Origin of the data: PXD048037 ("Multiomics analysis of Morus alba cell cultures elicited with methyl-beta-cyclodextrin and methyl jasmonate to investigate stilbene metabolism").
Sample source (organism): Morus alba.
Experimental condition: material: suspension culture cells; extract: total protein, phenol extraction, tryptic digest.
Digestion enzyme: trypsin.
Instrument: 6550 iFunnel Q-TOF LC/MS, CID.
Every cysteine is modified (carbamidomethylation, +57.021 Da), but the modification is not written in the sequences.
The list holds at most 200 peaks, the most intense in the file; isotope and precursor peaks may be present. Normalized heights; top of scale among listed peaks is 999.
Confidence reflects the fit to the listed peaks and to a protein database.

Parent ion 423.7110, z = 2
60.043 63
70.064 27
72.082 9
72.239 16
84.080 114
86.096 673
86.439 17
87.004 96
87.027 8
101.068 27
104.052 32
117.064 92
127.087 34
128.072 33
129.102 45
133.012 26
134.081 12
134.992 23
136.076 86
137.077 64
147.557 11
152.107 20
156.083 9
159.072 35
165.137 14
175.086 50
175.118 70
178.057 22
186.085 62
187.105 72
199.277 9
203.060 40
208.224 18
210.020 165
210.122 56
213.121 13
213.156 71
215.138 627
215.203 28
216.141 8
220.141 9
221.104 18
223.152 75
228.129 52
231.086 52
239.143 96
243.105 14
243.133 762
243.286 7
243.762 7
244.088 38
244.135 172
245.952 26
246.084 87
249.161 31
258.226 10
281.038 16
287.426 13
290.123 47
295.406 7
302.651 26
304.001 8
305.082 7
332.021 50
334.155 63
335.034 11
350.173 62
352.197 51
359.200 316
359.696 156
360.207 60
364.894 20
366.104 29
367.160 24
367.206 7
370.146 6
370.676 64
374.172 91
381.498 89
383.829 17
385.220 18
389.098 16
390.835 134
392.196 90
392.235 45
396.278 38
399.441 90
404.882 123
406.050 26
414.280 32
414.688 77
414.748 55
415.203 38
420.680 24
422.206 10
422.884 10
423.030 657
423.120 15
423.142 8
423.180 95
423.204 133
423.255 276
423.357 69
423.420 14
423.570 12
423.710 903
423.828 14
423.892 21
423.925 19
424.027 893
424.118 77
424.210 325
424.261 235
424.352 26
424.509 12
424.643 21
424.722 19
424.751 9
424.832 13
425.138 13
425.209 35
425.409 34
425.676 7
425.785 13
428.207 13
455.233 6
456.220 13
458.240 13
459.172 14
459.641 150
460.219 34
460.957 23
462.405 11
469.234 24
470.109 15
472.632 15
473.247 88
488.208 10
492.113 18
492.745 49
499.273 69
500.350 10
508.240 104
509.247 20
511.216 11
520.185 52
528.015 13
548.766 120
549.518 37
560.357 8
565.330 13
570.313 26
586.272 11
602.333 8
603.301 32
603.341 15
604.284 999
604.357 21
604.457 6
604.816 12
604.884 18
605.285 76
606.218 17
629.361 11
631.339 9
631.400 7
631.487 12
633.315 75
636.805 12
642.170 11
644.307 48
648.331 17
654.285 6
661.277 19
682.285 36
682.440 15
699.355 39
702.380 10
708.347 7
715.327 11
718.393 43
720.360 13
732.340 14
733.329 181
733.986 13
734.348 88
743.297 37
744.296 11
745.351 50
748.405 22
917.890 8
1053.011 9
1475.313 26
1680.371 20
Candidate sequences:
  LEMNPSR 0.95
Mods: none | Mass error: +1.1 ppm | Explained intensity: 38% | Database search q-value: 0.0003 | Protein: NADH:ubiquinone oxidoreductase intermediate-associated protein 30 domain-containing protein (L484_007120, W9RRQ8) | Residues: 257-263 | Order taken from the database: P5-S6
Ions assigned: 60.043: immonium S, 70.064: immonium P, 86.096: immonium L/I, 104.052: immonium M, 175.118: y1, 215.138: a2, 216.141: a2 13C, 243.133: b2, 302.651: y5^2, 359.200: y3, 360.207: y3 13C, 374.172: b3, 415.203: precursor-NH3^2, 423.710: precursor^2, 455.233: y4-H2O, 456.220: y4-NH3, 460.219: a4, 473.247: y4, 488.208: b4, 586.272: y5-H2O, 604.284: y5, 654.285: b6-H2O, 715.327: y6-H2O, 733.329: y6